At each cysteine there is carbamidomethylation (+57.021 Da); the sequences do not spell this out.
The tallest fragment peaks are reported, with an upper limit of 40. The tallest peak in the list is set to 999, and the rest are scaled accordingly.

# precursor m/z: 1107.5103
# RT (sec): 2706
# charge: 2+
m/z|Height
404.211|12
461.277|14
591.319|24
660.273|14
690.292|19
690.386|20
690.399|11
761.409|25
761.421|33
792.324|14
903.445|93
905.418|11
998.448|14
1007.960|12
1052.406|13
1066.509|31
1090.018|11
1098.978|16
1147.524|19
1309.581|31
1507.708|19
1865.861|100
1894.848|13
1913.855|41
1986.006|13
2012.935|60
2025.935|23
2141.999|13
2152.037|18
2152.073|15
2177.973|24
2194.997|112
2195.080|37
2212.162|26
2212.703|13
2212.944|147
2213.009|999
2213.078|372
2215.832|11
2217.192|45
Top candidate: GMIYNGADDDGSGTVAVMEIAK
Est. probability: 90%
Alternative assignments: none close
Elemental formula: C92H148N24O35S2
Calculated mass: 2212.9980 Da
Mass error: +3.6 ppm
Cleavages seen: 6 of 21
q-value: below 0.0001
Observed mass: 2213.006 Da
Matched peaks: 591.319 = y5; 690.386 = y6 +V; 761.421 = y7 +A; 1507.708 = y15; 2025.935 = y20; 1052.406 = b10; 1894.848 = y19-H2O; 690.292 = b7-NH3; 1098.978 = precursor-NH3++
Probably mixed in: AEFPESMLNQYPEESINSK (2+), giving 461.277 = y4; 792.324 = b7; 903.445 = y8; 1066.509 = y9; 1865.861 = y16; 2012.935 = y17

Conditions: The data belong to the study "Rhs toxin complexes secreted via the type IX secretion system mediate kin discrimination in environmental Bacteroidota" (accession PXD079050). Sample: Chryseobacterium nematophagum. Recorded for this sample: material: culture supernatant (secreted proteins); time: overnight culture; extract: TCA precipitation. The protease here was trypsin. Spectra from timsTOF HT.